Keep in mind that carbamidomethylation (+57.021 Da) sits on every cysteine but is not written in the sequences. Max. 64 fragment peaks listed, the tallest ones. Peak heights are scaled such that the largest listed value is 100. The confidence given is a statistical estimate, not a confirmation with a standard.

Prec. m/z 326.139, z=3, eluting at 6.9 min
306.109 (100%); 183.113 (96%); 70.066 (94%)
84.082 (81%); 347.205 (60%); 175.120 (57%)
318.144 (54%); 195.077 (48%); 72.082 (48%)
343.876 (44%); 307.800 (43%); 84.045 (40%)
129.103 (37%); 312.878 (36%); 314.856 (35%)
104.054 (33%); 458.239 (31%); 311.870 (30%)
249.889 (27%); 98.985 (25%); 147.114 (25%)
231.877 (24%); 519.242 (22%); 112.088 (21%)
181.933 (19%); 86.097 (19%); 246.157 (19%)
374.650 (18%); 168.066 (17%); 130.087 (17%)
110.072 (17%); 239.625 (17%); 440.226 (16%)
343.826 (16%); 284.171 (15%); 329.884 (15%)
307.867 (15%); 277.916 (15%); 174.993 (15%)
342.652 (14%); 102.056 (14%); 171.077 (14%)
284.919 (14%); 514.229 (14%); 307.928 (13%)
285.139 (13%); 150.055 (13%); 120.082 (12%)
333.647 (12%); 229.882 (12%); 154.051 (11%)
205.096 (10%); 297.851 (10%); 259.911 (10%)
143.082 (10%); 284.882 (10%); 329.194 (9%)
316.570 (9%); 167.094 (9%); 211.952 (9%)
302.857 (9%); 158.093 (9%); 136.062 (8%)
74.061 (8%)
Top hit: EVSM[+15.9949]DDHK
Conf.: highly likely
Molecular formula: C38H61N11O17S
Calculated mass: 975.3968 Da
Matched intensity: 23%
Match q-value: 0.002
Source protein: Sodium/potassium-transporting ATPase subunit alpha-1 (ATP1A1, P05023)
Taxon: Homo sapiens
Measured neutral mass: 975.395 Da
Matched peaks: {"imm(V)": 72.082, "y1++": 74.061, "imm(E-H2O)": 84.045, "imm(K-NH3)": 84.082, "a1": 102.056, "imm(M)": 104.054, "imm(H)": 110.072, "y1-H2O": 129.103, "y1-NH3": 130.087, "y1": 147.114, "y2": 284.171, "y6-CH4SO++": 342.652, "y6++": 374.650, "y4": 514.229}

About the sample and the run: organism=Homo sapiens. Digestion: trypsin. Fragmentation method: HCD.